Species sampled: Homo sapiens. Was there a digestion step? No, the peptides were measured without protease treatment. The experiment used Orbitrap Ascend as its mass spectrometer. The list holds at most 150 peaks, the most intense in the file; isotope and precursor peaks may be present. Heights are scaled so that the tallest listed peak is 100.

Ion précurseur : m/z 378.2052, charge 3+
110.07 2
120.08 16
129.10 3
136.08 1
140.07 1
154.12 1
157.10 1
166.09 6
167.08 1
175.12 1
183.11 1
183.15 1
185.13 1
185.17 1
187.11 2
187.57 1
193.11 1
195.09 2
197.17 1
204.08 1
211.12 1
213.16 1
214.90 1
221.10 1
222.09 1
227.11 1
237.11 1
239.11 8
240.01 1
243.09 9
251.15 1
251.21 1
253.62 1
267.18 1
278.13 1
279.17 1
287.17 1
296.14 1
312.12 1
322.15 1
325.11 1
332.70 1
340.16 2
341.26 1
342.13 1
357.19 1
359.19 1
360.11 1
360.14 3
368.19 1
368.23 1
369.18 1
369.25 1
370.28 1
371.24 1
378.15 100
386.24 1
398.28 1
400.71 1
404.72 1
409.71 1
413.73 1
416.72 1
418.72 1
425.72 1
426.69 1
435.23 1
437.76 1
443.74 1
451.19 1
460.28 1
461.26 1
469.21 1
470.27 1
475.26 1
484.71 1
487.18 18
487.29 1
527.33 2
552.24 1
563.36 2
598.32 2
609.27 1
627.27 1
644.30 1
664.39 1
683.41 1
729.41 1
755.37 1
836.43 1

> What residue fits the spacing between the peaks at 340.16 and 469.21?
The two peaks differ by 129.05; this matches glutamate (E), residue mass 129.04.

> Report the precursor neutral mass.
The neutral mass is 1131.594 Da, from (m/z − 1.00728) × 3.

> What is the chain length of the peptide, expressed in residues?
Peptide length = 10 residues.

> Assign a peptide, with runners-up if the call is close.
{"THTETGKVLF": "99%"}

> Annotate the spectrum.
166.09 y1
279.17 y2
563.36 y5
239.11 b2
340.16 b3
469.21 b4
627.27 b6
755.37 b7
221.10 b2-H2O
322.15 b3-H2O
451.19 b4-H2O
552.24 b5-H2O
609.27 b6-H2O
369.18 b7-H2O^2
836.43 b8-H2O
418.72 b8-H2O^2
475.26 b9-H2O^2
211.12 a2
185.17 internal VL-CO
213.16 internal VL
287.17 internal TGK
341.26 internal KVL
386.24 internal TGKV
398.28 internal GKVL
110.07 immonium H
120.08 immonium F

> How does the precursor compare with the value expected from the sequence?
Calculation gives m/z 378.2048, hence an error of +1.2 ppm.

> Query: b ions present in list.
b2, b3, b4, b6 and b7.